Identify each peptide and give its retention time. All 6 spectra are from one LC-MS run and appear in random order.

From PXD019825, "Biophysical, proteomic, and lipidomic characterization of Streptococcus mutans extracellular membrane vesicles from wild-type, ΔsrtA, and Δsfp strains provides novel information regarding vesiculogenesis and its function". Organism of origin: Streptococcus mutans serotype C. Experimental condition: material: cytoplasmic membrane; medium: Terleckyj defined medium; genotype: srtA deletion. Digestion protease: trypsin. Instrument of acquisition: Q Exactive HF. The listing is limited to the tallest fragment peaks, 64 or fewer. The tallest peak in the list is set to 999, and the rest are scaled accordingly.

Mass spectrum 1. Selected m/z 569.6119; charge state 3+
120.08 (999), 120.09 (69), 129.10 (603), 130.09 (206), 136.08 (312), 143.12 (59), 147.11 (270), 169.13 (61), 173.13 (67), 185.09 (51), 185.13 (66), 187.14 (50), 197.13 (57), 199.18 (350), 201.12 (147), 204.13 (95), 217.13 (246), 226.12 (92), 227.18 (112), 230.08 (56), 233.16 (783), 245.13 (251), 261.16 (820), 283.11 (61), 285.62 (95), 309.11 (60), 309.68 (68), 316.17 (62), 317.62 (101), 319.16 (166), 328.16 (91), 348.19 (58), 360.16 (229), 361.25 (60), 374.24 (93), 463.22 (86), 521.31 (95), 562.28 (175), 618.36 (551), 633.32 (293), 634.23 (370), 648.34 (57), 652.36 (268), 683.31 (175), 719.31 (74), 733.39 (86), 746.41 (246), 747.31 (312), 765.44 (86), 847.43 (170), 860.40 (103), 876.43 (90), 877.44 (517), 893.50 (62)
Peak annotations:
m/z 147.11: y1
m/z 261.16: y2
m/z 374.24: y3
m/z 521.31: y4
m/z 618.36: y5
m/z 309.68: y5++
m/z 733.39: y6
m/z 847.43: y7
m/z 634.23: b5
m/z 317.62: b5++
m/z 747.31: b6
m/z 860.40: b7
m/z 129.10: y1-H2O
m/z 130.09: y1-NH3
m/z 683.31: b6-CH4SO
m/z 283.11: a2
m/z 217.13: int(PF-CO)
m/z 230.08: int(ND)
m/z 245.13: int(PF)
m/z 120.08: Imm-F
m/z 136.08: Imm-Y
Best hit: M(+15.99)YAHDILNDPFLNK
Reliability: 99%
Looks chimeric with: ILAAASC(+57.02)QQLYQTLK, charge 3, m/z 569.98; its peaks: b2 227.18, y3 361.25, y5 652.36, y6 765.44, y7 893.50
Recorded at 68.4 min

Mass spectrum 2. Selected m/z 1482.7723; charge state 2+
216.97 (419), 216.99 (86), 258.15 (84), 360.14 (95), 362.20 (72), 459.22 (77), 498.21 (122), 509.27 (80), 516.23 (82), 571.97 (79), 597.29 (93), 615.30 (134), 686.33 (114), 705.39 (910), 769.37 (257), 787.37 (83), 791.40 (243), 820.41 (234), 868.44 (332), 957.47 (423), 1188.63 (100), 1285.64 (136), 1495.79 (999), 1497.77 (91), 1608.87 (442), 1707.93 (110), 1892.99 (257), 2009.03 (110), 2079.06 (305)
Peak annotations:
m/z 362.20: y3
m/z 509.27: y4
m/z 705.39: y6
m/z 820.41: y7
m/z 1285.64: y11
m/z 1495.79: y13
m/z 1608.87: y14
m/z 1707.93: y15
m/z 1892.99: y17
m/z 2079.06: y19
m/z 258.15: b3
m/z 516.23: b5
m/z 615.30: b6
m/z 686.33: b7
m/z 787.37: b8
m/z 957.47: b10
m/z 498.21: b5-H2O
m/z 597.29: b6-H2O
m/z 769.37: b8-H2O
m/z 868.44: b9-H2O
m/z 360.14: int(TEE)
Best hit: GVTEEVATVADGQVLPITQVHDPVFSQK
Reliability: 99%
Recorded at 99.0 min

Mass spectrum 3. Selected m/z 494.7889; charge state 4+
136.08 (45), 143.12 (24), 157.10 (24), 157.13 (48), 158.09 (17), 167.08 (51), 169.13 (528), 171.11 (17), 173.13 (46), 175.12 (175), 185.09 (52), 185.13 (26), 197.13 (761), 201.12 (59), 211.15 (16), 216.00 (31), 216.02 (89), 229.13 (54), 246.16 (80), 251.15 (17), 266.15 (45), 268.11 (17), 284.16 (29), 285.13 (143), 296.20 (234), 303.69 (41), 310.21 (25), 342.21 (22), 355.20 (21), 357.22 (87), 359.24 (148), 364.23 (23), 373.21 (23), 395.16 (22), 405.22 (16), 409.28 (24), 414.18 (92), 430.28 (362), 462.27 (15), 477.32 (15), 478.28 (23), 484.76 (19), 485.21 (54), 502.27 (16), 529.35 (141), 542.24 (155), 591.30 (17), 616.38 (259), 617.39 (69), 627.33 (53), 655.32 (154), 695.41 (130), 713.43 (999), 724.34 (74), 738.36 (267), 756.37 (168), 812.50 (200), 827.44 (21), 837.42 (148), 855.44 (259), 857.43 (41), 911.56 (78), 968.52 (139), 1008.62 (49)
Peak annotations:
m/z 175.12: y1
m/z 246.16: y2
m/z 359.24: y3
m/z 430.28: y4
m/z 529.35: y5
m/z 616.38: y6
m/z 713.43: y7
m/z 357.22: y7++
m/z 812.50: y8
m/z 911.56: y9
m/z 1008.62: y10
m/z 285.13: b2
m/z 414.18: b3
m/z 485.21: b4
m/z 542.24: b5
m/z 655.32: b6
m/z 756.37: b7
m/z 855.44: b8
m/z 968.52: b9
m/z 484.76: b9++
m/z 158.09: y1-NH3
m/z 229.13: y2-NH3
m/z 342.21: y3-NH3
m/z 695.41: y7-H2O
m/z 738.36: b7-H2O
m/z 837.42: b8-H2O
m/z 827.44: a8
m/z 143.12: int(GI-CO)
m/z 157.10: int(PS-CO)
m/z 157.13: int(AL-CO)
m/z 167.08: int(PS-H2O)
m/z 169.13: int(PV-CO)
m/z 171.11: int(GI)
m/z 173.13: int(TV-CO)
m/z 185.09: int(PS)
m/z 185.13: int(AL)
m/z 197.13: int(PV)
m/z 201.12: int(TV)
m/z 211.15: int(IP)
m/z 266.15: int(VPS-H2O)
m/z 284.16: int(VPS)
m/z 296.20: int(PVV)
m/z 310.21: int(VIP)
m/z 355.20: int(PSVA)
m/z 395.16: int(HEAG)
m/z 409.28: int(VIPV)
Best hit: FHEAGITVIPVVPSVALAR
Reliability: 99%
Recorded at 88.9 min

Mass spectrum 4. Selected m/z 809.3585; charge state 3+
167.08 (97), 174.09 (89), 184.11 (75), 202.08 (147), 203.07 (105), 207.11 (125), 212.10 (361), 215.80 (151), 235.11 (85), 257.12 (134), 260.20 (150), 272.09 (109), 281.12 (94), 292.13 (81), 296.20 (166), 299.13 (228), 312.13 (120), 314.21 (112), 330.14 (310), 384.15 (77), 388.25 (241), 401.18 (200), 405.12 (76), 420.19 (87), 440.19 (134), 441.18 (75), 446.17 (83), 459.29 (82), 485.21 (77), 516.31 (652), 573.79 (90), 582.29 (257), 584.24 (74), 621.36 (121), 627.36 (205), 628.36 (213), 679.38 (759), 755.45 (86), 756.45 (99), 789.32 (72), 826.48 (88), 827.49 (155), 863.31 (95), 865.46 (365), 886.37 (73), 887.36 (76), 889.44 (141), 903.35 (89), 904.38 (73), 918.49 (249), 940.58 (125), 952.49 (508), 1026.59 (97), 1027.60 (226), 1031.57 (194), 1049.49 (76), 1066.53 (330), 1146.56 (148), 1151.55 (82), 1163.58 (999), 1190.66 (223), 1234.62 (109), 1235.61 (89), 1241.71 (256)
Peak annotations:
m/z 260.20: y2
m/z 388.25: y4
m/z 459.29: y5
m/z 516.31: y6
m/z 679.38: y7
m/z 865.46: y8
m/z 952.49: y9
m/z 1066.53: y10
m/z 1163.58: y11
m/z 582.29: y11++
m/z 1234.62: y12
m/z 202.08: b2
m/z 330.14: b3
m/z 401.18: b4
m/z 903.35: b9
m/z 314.21: y3-NH3
m/z 1049.49: y10-NH3
m/z 1146.56: y11-NH3
m/z 573.79: y11-NH3++
m/z 312.13: b3-H2O
m/z 384.15: b4-NH3
m/z 584.24: b7-H2O
m/z 174.09: a2
m/z 184.11: int(PN-CO)
m/z 203.07: int(DS)
m/z 212.10: int(PN)
m/z 257.12: int(QAG)
m/z 281.12: int(PNS-H2O)
m/z 292.13: int(YGA)
m/z 299.13: int(PNS)
m/z 405.12: int(DSSD)
m/z 446.17: int(SGWD)
m/z 485.21: int(PNSW)
Best hit: NSQAGSGWDSSDAPNSWYGAGAIK
Reliability: 99%
Recorded at 76.6 min

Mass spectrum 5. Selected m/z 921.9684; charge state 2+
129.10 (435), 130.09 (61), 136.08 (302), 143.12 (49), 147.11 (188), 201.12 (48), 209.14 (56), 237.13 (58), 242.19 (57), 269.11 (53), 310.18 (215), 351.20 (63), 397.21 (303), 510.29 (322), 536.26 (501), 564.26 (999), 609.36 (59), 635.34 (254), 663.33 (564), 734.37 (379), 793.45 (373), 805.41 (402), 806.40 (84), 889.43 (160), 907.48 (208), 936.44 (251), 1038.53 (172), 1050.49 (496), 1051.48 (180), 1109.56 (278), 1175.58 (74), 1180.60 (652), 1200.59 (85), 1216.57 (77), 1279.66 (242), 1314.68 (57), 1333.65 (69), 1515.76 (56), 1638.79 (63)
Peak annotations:
m/z 147.11: y1
m/z 310.18: y2
m/z 397.21: y3
m/z 510.29: y4
m/z 609.36: y5
m/z 793.45: y7
m/z 907.48: y8
m/z 1038.53: y9
m/z 1109.56: y10
m/z 1180.60: y11
m/z 1279.66: y12
m/z 564.26: b5
m/z 663.33: b6
m/z 734.37: b7
m/z 805.41: b8
m/z 936.44: b9
m/z 1050.49: b10
m/z 1333.65: b13
m/z 129.10: y1-H2O
m/z 130.09: y1-NH3
m/z 1216.57: b12-H2O
m/z 1515.76: b15-H2O
m/z 536.26: a5
m/z 635.34: a6
m/z 201.12: int(LS)
m/z 209.14: int(HV-CO)
m/z 237.13: int(HV)
m/z 269.11: int(MH)
m/z 136.08: Imm-Y
Best hit: (-17.03)-QLAMHVAAMNPSVLSYK
Reliability: 99%
Recorded at 92.0 min

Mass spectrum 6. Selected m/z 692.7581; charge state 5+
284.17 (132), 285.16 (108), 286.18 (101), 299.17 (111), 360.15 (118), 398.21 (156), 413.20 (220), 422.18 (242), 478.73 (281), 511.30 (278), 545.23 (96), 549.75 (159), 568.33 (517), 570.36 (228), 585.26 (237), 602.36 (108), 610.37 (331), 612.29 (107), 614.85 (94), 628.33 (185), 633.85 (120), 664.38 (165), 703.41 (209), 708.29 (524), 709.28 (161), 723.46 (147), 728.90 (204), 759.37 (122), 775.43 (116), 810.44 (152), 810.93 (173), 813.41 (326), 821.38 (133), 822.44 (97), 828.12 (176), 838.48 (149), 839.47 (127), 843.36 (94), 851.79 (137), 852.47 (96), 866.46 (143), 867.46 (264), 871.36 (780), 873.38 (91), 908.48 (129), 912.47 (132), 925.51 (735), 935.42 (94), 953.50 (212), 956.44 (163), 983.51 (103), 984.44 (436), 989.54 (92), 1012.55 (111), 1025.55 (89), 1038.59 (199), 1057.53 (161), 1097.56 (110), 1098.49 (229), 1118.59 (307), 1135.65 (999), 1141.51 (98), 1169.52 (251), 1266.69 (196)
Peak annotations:
m/z 284.17: y2
m/z 398.21: y3
m/z 511.30: y4
m/z 610.37: y5
m/z 723.46: y6
m/z 838.48: y7
m/z 925.51: y8
m/z 1038.59: y9
m/z 1135.65: y10
m/z 568.33: y10++
m/z 1266.69: y11
m/z 633.85: y11++
m/z 708.29: b6
m/z 871.36: b7
m/z 984.44: b8
m/z 1098.49: b9
m/z 549.75: b9++
m/z 1169.52: b10
m/z 585.26: b10++
m/z 908.48: y8-NH3
m/z 843.36: a7
m/z 956.44: a8
m/z 285.16: int(NAV)
m/z 299.17: int(LNA)
m/z 413.20: int(PISD)
Best hit: YGSREDYLNAVNALKEQEIMPISDIVLNHK
Reliability: 99%
Recorded at 102.9 min